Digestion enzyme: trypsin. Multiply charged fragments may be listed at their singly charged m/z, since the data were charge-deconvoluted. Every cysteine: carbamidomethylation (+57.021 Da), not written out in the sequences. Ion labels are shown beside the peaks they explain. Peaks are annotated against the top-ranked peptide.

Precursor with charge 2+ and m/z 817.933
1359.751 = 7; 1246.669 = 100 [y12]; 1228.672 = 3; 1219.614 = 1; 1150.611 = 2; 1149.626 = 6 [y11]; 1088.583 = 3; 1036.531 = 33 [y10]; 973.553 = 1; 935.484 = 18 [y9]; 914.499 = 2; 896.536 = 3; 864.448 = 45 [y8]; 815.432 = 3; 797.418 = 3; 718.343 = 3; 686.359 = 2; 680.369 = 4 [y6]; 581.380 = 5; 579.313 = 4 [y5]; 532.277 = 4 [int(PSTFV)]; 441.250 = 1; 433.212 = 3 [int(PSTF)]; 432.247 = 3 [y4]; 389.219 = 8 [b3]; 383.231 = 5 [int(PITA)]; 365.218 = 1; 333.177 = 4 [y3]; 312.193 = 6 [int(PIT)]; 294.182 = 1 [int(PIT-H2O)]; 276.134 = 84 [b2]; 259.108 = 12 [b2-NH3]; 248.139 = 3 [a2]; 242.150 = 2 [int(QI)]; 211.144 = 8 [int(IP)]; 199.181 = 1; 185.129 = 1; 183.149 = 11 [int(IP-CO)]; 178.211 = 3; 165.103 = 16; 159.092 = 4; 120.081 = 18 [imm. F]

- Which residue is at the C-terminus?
  K = lysine.

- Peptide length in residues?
  Length: 15 residues.

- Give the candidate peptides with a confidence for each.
  FQIPITAPSTFVGEK (confidence 90%)